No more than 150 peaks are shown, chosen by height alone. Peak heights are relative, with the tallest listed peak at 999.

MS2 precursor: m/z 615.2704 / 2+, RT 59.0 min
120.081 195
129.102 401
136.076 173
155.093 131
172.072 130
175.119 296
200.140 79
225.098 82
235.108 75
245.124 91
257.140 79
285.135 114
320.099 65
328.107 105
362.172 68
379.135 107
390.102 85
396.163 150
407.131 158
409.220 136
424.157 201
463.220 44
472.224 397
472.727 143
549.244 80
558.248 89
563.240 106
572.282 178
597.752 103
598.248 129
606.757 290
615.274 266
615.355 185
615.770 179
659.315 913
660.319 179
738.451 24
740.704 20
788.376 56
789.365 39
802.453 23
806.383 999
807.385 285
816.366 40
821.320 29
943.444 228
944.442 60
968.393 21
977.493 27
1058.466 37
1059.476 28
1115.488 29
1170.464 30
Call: NGDHFSYFSR (99%)
Formula: C55H72N16O17
Calculated mass: 1228.5261 Da
Mass error: +0.1 ppm
Explained intensity: 76%
Measured neutral mass: 1228.526 Da
Order taken from the database: none
Fragment assignments:
175.119: y1
409.220: y3
572.282: y4
659.315: y5
806.383: y6
943.444: y7
472.224: y7²⁺
1058.466: y8
1115.488: y9
558.248: y9²⁺
172.072: b2
424.157: b4
821.320: b7
968.393: b8
245.124: y2-NH3
788.376: y6-H2O
789.365: y6-NH3
463.220: y7-H2O²⁺
549.244: y9-H2O²⁺
407.131: b4-NH3
396.163: a4
606.757: p-NH3²⁺
615.274: p²⁺
235.108: internal FS
257.140: internal HF-CO
285.135: internal HF
120.081: Imm-F
136.076: Imm-Y
472.727: y7²⁺ 13C
660.319: y5 13C
807.385: y6 13C
944.442: y7 13C
1059.476: y8 13C

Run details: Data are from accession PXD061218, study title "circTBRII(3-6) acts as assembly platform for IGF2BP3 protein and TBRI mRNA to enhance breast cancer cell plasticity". The biological source of the sample is Homo sapiens. The sample: strain: MDA-MB-231; material: cell lysate; extract: RNA pull-down with biotinylated antisense probe, on-bead tryptic digest. The peptides come from proteins digested with trypsin. The spectra come from Orbitrap Exploris 480, and fragmentation was by HCD.